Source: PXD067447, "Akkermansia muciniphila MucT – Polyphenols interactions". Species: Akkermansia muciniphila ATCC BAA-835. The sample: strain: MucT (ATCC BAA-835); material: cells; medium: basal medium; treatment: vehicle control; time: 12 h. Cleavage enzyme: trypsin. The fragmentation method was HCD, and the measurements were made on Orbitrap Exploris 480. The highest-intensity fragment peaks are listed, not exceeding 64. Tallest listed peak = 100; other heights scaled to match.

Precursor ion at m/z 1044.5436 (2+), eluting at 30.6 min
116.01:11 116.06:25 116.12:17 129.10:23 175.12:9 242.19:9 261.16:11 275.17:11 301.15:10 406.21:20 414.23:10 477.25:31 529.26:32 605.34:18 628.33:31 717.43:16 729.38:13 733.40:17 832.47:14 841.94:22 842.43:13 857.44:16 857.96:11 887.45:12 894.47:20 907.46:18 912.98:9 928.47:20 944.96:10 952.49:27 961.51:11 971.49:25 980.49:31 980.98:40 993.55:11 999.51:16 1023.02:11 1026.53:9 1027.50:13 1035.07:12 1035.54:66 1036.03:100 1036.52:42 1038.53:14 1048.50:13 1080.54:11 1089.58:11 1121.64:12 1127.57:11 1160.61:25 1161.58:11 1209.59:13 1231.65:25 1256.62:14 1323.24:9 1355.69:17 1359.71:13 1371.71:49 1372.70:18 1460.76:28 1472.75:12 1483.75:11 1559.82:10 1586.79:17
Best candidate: KGDIDVTQAAQEVQKAMQK
Reliability: 0.99
Modified residues: none | Formula: C87H150N26O31S | Mass error: +2.2 ppm | Intensity explained: 60% | Backbone bonds with an ion: 17 of 18 | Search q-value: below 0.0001 | Protein: Alpha-N-acetylglucosaminidase (Amuc_1220, B2URG0) | Precursor neutral mass: 2087.073 Da | Order taken from the database: G2-D3
Peak assignments:
116.01 11 none
116.06 25 none
116.12 17 none
129.10 23 y1-H2O
175.12 9 none
242.19 9 none
261.16 11 none
275.17 11 y2
301.15 10 b3
406.21 20 y3
414.23 10 b4
477.25 31 y4
529.26 32 b5
605.34 18 y5
628.33 31 b6
717.43 16 none
729.38 13 b7
733.40 17 y6
832.47 14 y7
841.94 22 b16²⁺
842.43 13 none
857.44 16 b8
857.96 11 none
887.45 12 none
894.47 20 y16²⁺
907.46 18 b17²⁺
912.98 9 none
928.47 20 b9
944.96 10 none
952.49 27 none
961.51 11 y8
971.49 25 b18²⁺
980.49 31 y18²⁺
980.98 40 none
993.55 11 none
999.51 16 b10
1023.02 11 none
1026.53 9 none
1027.50 13 none
1035.07 12 none
1035.54 66 parent-H2O²⁺
1036.03 100 parent-NH3²⁺
1036.52 42 none
1038.53 14 none
1048.50 13 none
1080.54 11 none
1089.58 11 y9
1121.64 12 none
1127.57 11 b11
1160.61 25 y10
1161.58 11 none
1209.59 13 none
1231.65 25 y11
1256.62 14 b12
1323.24 9 none
1355.69 17 b13
1359.71 13 y12
1371.71 49 none
1372.70 18 none
1460.76 28 y13
1472.75 12 none
1483.75 11 b14
1559.82 10 y14
1586.79 17 none